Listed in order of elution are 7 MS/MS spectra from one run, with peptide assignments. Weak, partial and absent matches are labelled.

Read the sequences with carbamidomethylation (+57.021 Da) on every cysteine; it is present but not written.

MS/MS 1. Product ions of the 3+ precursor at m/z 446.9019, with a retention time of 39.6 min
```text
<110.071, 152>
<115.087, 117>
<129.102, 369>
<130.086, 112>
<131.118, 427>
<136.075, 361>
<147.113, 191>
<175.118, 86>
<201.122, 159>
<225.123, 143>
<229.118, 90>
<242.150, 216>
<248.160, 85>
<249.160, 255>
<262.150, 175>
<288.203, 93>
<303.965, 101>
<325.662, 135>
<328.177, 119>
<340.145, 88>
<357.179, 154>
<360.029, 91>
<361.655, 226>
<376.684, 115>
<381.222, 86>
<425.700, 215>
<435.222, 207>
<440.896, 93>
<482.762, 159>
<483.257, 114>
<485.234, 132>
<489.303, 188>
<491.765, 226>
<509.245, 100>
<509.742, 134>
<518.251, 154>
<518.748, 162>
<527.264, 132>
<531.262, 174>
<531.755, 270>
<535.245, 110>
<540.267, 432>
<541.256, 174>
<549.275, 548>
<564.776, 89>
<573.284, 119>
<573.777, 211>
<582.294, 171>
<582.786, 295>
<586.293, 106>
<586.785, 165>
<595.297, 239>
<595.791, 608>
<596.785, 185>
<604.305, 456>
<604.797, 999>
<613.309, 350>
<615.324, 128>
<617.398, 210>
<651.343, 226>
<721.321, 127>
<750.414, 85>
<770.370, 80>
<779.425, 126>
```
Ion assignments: 129.102 y1-H2O, 130.086 y1-NH3, 147.113 y1, 201.122 int DL-CO, 225.123 b2-NH3, 229.118 int DL, 242.150 b2, 248.160 y2, 328.177 y8+++, 340.145 b3-NH3, 357.179 b3, 376.684 y6-H2O++, 425.700 b7++, 435.222 y7++, 440.896 p-H2O+++, 482.762 y8-H2O++, 483.257 y8-NH3++, 489.303 y4, 491.765 y8++, 540.267 y9-H2O++, 549.275 y9++, 604.305 y10-H2O++, 604.797 y10-NH3++, 613.309 y10++, 617.398 y5, 770.370 y6
Candidate peptides: {"LQDLVDKLQTK and a calcium ion in place of two protons (+37.947 Da), position not fixed by the fragments": 0.90}
Observed mass: 1337.684 Da

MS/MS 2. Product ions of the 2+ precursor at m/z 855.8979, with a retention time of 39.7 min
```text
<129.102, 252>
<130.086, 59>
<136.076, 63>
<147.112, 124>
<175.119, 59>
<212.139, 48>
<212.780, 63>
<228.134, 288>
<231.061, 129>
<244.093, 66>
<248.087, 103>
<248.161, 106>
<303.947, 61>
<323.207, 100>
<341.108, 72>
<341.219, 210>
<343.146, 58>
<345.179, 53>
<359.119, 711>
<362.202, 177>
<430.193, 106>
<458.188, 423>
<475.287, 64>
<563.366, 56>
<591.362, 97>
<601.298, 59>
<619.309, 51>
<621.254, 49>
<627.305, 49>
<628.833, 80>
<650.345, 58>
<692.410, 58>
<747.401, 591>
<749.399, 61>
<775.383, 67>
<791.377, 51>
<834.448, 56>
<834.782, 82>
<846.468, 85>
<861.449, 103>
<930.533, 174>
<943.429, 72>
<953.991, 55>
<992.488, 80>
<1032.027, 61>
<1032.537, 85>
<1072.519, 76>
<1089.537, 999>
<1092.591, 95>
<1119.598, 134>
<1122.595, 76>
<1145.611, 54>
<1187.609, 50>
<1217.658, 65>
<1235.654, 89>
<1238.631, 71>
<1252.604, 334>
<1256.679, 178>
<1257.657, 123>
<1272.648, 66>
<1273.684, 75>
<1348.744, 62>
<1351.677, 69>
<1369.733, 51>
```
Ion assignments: 129.102 y1-H2O, 130.086 y1-NH3, 136.076 imm. Y, 147.112 y1, 228.134 int QV, 231.061 b2, 244.093 int DQ, 323.207 int PPK, 341.108 b3-H2O, 359.119 b3, 430.193 a4, 458.188 b4, 601.298 int PPKYD, 621.254 b5, 650.345 y5, 747.401 y6, 861.449 y7, 992.488 y8, 1072.519 y9-NH3, 1089.537 y9, 1252.604 y10, 1351.677 y11
Candidate peptides: {"DDQVYPMNPPKYDK picked at isotope +1": 0.99}
Bonds covered: 9 of 13
Observed mass: 1709.781 Da (M+1 peak)
Order taken from the database: P10-D13

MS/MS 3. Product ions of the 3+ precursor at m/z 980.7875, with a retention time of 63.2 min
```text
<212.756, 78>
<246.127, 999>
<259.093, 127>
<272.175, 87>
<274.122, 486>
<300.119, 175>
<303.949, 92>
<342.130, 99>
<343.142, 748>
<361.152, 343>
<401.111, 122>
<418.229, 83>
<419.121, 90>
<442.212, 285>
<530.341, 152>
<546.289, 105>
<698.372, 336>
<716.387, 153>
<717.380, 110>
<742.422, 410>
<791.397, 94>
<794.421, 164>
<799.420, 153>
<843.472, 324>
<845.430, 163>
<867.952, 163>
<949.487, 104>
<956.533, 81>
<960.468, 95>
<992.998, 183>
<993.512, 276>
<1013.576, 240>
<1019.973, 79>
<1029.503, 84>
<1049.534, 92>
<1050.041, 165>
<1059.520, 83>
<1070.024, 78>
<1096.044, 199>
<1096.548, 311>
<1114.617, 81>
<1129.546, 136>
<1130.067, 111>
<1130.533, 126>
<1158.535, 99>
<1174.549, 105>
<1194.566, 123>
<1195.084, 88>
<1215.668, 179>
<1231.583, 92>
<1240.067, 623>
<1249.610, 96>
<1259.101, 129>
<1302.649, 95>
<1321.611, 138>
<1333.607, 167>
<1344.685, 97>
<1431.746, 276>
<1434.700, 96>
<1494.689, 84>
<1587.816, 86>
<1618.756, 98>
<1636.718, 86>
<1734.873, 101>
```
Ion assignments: 246.127 a2, 274.122 b2, 342.130 int PED, 343.142 b3-H2O, 361.152 b3, 418.229 y4, 442.212 b4-H2O, 546.289 y5, 698.372 y7-H2O, 716.387 y7, 845.430 y8, 960.468 y9, 1019.973 y18++, 1059.520 y10, 1174.549 y11, 1240.067 y22++, 1302.649 y12, 1618.756 y15, 1636.718 b14
Candidate peptides: {"CISVPEDVYEQGCVKDVDEGLQAAEK picked at isotope +2": 0.99}
Bonds covered: 13 of 25
Observed mass: 2939.341 Da (M+2 peak)
Order taken from the database: C1-I2, P5-V8, Y9-Q11, G12-V14, G20-L21, A23-K26

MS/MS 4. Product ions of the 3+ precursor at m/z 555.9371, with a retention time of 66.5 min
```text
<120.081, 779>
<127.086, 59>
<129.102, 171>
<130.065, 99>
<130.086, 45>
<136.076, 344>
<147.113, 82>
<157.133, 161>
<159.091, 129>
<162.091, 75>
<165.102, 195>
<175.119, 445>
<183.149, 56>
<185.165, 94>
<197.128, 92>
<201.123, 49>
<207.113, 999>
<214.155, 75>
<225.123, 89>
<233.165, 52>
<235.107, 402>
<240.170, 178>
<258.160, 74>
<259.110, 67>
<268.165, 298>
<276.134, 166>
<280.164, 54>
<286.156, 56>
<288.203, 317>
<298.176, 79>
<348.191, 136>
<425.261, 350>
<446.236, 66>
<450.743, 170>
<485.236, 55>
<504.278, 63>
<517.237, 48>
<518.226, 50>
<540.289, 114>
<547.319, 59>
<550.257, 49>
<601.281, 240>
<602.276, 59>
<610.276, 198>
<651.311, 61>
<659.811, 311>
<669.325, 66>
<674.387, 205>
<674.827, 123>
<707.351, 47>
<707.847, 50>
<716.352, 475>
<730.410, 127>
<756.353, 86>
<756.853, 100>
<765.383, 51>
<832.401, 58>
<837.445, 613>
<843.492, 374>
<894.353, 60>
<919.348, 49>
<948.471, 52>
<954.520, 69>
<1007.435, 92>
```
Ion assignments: 120.081 imm. F, 159.091 imm. W, 175.119 y1, 207.113 a2, 235.107 b2, 258.160 int VW-CO, 286.156 int VW, 288.203 y2, 348.191 b3, 425.261 y3, 517.237 y8++, 540.289 y4, 550.257 p-NH3+++, 610.276 y9++, 659.811 y10++, 669.325 y5, 707.351 y11-H2O++, 707.847 y11-H2O++ 13C, 716.352 y11++
Candidate peptides: {"SFLVWVNEEDHLR and a sodium ion in place of a proton (+21.982 Da), position not fixed by the fragments": 0.90}
Observed mass: 1664.789 Da

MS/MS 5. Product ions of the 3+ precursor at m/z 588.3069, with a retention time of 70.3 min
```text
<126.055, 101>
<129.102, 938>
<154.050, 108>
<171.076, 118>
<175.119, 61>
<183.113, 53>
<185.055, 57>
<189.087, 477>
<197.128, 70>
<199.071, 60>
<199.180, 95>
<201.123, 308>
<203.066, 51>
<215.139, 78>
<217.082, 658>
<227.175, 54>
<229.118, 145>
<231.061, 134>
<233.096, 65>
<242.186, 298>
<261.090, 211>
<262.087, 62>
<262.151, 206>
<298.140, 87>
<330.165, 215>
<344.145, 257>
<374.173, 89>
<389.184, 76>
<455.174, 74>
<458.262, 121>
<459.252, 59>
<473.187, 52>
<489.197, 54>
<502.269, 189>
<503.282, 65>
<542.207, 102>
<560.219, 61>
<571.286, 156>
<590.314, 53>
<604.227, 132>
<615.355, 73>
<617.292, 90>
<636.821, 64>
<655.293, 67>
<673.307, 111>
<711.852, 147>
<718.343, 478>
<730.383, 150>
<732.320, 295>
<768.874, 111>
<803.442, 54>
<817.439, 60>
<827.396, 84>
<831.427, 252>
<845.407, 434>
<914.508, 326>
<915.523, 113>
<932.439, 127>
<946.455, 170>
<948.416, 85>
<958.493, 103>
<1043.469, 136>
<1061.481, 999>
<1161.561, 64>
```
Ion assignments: 175.119 y1, 199.180 a2, 227.175 b2, 262.151 y2, 711.852 y13++, 768.874 y14++
Candidate peptides: {"ILNPAAIPEGQFIDSR plus a sodium ion in place of a proton (+21.982 Da), site not determined": 0.35, "other": 0.65}
Observed mass: 1761.899 Da

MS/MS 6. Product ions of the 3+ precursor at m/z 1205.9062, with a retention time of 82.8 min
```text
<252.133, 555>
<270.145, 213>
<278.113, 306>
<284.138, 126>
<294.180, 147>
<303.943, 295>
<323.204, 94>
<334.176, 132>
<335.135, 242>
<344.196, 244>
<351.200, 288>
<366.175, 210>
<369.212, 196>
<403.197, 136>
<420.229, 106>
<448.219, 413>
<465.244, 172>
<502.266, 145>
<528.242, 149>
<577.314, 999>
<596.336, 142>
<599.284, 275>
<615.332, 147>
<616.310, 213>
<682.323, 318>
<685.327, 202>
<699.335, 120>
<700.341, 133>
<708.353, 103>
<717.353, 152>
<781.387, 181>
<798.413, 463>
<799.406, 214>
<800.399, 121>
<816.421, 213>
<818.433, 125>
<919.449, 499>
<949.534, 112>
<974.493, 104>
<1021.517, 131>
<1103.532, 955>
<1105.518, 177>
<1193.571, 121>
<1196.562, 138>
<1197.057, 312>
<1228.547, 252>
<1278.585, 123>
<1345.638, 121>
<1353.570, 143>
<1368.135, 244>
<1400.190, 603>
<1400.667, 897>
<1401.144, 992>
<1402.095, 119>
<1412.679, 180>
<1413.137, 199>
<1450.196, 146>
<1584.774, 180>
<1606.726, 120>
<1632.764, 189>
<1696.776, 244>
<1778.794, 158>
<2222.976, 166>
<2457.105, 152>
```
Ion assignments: none
Candidate peptides: no reliable match
Observed mass: 3614.697 Da

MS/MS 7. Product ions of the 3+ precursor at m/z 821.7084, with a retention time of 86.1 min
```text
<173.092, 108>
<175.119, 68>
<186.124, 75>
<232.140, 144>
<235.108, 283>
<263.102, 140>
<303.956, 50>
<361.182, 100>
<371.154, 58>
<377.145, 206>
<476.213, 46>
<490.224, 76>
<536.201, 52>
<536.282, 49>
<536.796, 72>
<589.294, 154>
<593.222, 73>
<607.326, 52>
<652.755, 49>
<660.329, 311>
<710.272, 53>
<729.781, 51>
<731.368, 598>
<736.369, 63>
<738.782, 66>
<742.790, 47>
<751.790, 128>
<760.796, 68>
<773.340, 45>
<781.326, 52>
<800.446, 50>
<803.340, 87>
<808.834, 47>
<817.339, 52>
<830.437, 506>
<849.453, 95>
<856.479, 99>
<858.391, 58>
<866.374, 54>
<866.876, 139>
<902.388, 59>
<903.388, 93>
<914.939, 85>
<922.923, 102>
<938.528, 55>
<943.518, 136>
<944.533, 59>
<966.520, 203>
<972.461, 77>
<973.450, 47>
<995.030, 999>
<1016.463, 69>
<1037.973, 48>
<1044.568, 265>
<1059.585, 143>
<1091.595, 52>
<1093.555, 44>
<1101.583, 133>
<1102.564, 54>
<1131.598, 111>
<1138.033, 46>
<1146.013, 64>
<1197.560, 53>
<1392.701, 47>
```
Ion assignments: 173.092 b2, 175.119 y1, 232.140 y2, 235.108 int FS, 361.182 y3, 371.154 b4-H2O, 377.145 int DNF, 490.224 y4, 589.294 y5, 660.329 y6, 731.368 y7, 830.437 y8, 866.374 y16++, 922.923 y17++, 943.518 y9, 972.461 y18++, 1037.973 y19++, 1044.568 y10, 1131.598 y11, 1146.013 y21++, 1392.701 y13
Candidate peptides: {"TASEMVLADDNFSTIVAAVEEGR plus a potassium ion in place of a proton (+37.956 Da), site not determined": 0.90}
Observed mass: 2462.103 Da

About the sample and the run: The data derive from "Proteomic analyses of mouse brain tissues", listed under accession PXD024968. Organism: Mus musculus. For digestion, trypsin was used. MS instrument: Q Exactive HF | fragmentation: HCD.